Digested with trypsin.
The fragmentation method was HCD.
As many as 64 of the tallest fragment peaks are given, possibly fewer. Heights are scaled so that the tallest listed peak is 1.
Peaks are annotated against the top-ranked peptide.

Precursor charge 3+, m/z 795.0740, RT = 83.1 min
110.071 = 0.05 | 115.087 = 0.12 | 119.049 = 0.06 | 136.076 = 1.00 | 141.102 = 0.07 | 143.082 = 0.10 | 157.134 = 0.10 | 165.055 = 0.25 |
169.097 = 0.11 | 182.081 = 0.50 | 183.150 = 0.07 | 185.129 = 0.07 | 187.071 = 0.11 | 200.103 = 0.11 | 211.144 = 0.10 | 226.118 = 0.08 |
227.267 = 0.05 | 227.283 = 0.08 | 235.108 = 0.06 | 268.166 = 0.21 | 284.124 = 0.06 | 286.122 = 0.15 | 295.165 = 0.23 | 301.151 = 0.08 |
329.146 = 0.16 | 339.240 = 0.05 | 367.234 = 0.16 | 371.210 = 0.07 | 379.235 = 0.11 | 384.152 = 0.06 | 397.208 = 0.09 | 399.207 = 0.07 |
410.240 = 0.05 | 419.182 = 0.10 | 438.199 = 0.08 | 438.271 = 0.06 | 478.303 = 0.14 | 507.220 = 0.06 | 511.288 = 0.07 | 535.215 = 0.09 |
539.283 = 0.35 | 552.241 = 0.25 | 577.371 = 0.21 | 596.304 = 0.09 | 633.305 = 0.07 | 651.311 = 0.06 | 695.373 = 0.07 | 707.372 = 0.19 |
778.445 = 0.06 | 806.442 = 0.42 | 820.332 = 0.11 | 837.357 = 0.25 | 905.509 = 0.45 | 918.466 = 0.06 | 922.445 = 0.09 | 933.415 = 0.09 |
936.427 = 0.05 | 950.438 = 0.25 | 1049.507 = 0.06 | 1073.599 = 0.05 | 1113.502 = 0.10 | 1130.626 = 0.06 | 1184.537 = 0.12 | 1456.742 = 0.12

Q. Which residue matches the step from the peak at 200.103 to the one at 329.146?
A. A residue mass of 129.043, that of glutamate (E), matches the observed gap of 129.043.

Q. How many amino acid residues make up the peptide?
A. Number of residues: 24.

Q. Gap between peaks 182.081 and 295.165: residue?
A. The gap equals 113.084 and corresponds to leucine or isoleucine (L/I), which has a residue mass of 113.084.

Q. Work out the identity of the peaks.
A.
182.081: y1
295.165: y2
143.082: b2
200.103: b3
329.146: b4
539.283: b6
707.372: b8
806.442: b9
905.509: b10
1073.599: b12
1130.626: b13
1456.742: b16
115.087: a2
301.151: a4
511.288: a6
778.445: a9
141.102: PA-CO internal
157.134: AL-CO internal
169.097: PA internal
183.150: PL-CO internal
185.129: AL internal
187.071: GE internal
211.144: PL internal
226.118: PAG internal
235.108: YA internal
268.166: PAV internal
284.124: GEP internal
286.122: PMG internal
367.234: PAVV internal
379.235: PLPA internal
384.152: GPDN internal
397.208: GEPL internal
399.207: PMGL internal
438.199: PAGPD internal
478.303: PLPAV internal
552.241: PAGPDN internal
577.371: PLPAVV internal
633.305: PMGLYA internal
136.076: imm Y

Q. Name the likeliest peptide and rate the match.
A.
1) AAGEPLPAVVPAGPDNPMGLYALY, 0.99

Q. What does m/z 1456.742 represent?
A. The signal at m/z 1456.742 corresponds to b16, namely the first 16 residues (AAGEPLPAVVPAGPDN), charge 1+.

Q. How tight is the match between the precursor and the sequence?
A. The calculated m/z equals 795.0716; accordingly, the error equals +3.0 ppm.

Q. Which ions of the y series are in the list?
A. y1 and y2.

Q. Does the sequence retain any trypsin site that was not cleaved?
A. None were missed.